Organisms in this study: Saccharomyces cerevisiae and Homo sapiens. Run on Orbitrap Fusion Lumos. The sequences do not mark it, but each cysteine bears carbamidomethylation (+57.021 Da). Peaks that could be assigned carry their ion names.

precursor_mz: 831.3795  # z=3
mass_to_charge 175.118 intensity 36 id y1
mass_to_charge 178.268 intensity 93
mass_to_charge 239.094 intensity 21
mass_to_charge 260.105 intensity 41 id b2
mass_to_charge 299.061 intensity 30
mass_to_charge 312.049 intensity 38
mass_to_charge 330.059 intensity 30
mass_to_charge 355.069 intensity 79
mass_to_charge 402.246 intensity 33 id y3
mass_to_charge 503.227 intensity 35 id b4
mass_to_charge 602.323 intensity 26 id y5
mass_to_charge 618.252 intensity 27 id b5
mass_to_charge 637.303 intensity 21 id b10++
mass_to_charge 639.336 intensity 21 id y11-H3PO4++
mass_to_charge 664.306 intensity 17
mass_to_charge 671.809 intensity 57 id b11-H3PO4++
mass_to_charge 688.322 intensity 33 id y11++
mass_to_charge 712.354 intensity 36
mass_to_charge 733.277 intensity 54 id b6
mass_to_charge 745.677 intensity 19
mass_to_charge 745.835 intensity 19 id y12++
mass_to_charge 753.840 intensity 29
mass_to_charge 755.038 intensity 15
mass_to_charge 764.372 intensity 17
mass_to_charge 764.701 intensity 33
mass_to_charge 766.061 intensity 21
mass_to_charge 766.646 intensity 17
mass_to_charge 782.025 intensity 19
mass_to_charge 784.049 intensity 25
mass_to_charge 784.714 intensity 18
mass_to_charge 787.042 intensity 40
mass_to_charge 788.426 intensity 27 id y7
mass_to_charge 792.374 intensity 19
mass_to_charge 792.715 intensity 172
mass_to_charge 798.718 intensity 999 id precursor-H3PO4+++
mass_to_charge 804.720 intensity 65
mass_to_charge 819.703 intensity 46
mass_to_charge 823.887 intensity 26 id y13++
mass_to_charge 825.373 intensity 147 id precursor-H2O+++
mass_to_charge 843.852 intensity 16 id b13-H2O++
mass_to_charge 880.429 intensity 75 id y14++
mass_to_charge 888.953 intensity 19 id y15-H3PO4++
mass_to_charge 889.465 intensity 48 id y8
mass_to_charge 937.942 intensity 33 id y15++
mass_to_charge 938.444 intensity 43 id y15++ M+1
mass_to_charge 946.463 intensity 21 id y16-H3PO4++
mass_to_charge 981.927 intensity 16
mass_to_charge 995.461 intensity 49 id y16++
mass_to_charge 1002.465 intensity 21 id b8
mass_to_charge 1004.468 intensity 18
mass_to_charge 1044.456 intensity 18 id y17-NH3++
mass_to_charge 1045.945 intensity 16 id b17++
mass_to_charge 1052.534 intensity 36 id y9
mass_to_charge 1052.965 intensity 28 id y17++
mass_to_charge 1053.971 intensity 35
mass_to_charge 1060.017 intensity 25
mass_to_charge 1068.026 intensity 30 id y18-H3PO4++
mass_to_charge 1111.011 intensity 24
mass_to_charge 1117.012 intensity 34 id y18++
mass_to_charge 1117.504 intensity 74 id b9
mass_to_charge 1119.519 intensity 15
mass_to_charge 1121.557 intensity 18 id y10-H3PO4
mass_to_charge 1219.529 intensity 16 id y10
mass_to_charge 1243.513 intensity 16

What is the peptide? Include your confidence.
MQKDDDIRDRS[+79.9663]YTSVAELNR - near certain, 99%

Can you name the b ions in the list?
b2, b4, b5, b6, b8, b9, b10 and b17.